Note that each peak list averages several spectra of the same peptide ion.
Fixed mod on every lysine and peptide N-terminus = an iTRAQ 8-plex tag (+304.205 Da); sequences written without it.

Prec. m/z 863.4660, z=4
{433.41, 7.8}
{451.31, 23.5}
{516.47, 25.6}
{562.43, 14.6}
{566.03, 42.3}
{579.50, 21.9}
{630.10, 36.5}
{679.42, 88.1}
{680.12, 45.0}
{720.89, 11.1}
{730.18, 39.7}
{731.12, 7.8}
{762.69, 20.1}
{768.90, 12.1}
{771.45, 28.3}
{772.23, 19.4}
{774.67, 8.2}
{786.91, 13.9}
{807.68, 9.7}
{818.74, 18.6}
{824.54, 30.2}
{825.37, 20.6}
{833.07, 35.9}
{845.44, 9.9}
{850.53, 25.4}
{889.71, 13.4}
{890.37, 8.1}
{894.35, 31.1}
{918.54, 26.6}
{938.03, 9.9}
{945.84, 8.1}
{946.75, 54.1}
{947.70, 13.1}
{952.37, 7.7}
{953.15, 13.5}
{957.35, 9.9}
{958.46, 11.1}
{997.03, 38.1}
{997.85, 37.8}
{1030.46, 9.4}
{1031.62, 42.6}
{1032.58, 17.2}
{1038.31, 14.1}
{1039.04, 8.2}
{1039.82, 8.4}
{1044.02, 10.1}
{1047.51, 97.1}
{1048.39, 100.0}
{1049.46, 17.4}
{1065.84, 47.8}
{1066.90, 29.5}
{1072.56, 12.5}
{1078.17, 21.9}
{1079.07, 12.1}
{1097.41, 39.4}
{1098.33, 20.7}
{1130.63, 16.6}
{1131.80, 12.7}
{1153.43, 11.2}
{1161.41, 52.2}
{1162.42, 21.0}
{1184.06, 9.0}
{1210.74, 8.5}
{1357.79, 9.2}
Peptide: QLGADEIVQVTTNLEDVGSEVEQIQK (high)
PTMs: only the fixed ones | Chemical formula: C134[13C]14H248N38[15N]2O53 | Theoretical neutral mass: 3449.8351 Da | Explained intensity: 41% | Protein: Sorbitol dehydrogenase (SDH, Q9FJ95) | Location: 224-249 | Species: Arabidopsis thaliana | Order not fixed by the main ion series: Q1-E6, D16-V17, G18-I24
Labelled peaks:
{433.41, 7.8} (n/a)
{451.31, 23.5} (y1)
{516.47, 25.6} (n/a)
{562.43, 14.6} (y2-NH3)
{566.03, 42.3} (n/a)
{579.50, 21.9} (y2)
{630.10, 36.5} (n/a)
{679.42, 88.1} (n/a)
{680.12, 45.0} (n/a)
{720.89, 11.1} (n/a)
{730.18, 39.7} (n/a)
{731.12, 7.8} (n/a)
{762.69, 20.1} (n/a)
{768.90, 12.1} (n/a)
{771.45, 28.3} (b5-H2O)
{772.23, 19.4} (n/a)
{774.67, 8.2} (n/a)
{786.91, 13.9} (n/a)
{807.68, 9.7} (n/a)
{818.74, 18.6} (n/a)
{824.54, 30.2} (n/a)
{825.37, 20.6} (n/a)
{833.07, 35.9} (y12(2+))
{845.44, 9.9} (n/a)
{850.53, 25.4} (n/a)
{889.71, 13.4} (y13(2+))
{890.37, 8.1} (n/a)
{894.35, 31.1} (b14(2+))
{918.54, 26.6} (b6)
{938.03, 9.9} (n/a)
{945.84, 8.1} (n/a)
{946.75, 54.1} (y14(2+))
{947.70, 13.1} (n/a)
{952.37, 7.7} (n/a)
{953.15, 13.5} (n/a)
{957.35, 9.9} (n/a)
{958.46, 11.1} (b15(2+))
{997.03, 38.1} (y15(2+))
{997.85, 37.8} (n/a)
{1030.46, 9.4} (n/a)
{1031.62, 42.6} (b7)
{1032.58, 17.2} (b7 isotope)
{1038.31, 14.1} (n/a)
{1039.04, 8.2} (n/a)
{1039.82, 8.4} (n/a)
{1044.02, 10.1} (n/a)
{1047.51, 97.1} (y16(2+))
{1048.39, 100.0} (n/a)
{1049.46, 17.4} (n/a)
{1065.84, 47.8} (b17(2+))
{1066.90, 29.5} (n/a)
{1072.56, 12.5} (n/a)
{1078.17, 21.9} (n/a)
{1079.07, 12.1} (n/a)
{1097.41, 39.4} (y17(2+))
{1098.33, 20.7} (n/a)
{1130.63, 16.6} (b8)
{1131.80, 12.7} (b8 isotope)
{1153.43, 11.2} (n/a)
{1161.41, 52.2} (y18(2+))
{1162.42, 21.0} (n/a)
{1184.06, 9.0} (n/a)
{1210.74, 8.5} (y19(2+))
{1357.79, 9.2} (b10)

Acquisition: Material from Arabidopsis thaliana was analysed. For these spectra the fragmentation method was CID. The fragment scans are low resolution (about ±0.5 m/z).